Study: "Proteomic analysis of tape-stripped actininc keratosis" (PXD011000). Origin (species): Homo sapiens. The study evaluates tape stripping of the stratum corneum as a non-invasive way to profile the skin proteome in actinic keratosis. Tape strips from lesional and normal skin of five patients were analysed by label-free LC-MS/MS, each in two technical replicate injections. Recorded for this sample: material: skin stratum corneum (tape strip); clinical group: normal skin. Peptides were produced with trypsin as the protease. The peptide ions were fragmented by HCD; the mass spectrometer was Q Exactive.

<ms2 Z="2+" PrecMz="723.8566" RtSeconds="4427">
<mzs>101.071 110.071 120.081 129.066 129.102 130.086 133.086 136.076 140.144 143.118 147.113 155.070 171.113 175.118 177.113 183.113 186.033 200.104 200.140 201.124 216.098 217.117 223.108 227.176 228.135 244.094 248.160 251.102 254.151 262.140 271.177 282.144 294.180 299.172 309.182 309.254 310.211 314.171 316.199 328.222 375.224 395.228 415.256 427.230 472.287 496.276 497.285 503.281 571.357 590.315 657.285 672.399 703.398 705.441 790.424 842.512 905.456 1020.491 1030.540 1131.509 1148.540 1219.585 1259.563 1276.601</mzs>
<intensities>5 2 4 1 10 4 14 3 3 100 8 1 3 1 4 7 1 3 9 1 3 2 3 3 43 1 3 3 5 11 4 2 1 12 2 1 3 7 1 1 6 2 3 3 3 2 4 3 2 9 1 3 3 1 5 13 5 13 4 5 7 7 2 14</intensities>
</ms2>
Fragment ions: 101.071 = imm Q, 129.066 = internal GA, 129.102 = y1-H2O, 130.086 = y1-NH3, 143.118 = a1, 147.113 = y1, 171.113 = b1, 183.113 = internal SL-H2O, 200.104 = internal AQ, 200.140 = a2, 201.124 = internal SL, 216.098 = internal SQ, 228.135 = b2, 244.094 = internal QD, 262.140 = y2, 271.177 = a3, 299.172 = b3, 375.224 = y3, 427.230 = b4, 503.281 = y4, 590.315 = y5, 657.285 = b6, 703.398 = y6, 790.424 = y7, 905.456 = y8, 1020.491 = y9, 1131.509 = y10-NH3, 1148.540 = y10, 1219.585 = y11, 1276.601 = y12
What it could be:
1) [Carbamidomethyl]-LGAQDDSLSQIDK, probability 85%
Calculated monoisotopic mass: 1445.6998 Da | Mass error: -0.8 ppm | Intensity explained: 73% | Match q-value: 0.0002 | From protein: Serpin B7 (SERPINB7, O75635) | Position in protein: 44-56 | Taxon: Homo sapiens | Observed mass: 1445.699 Da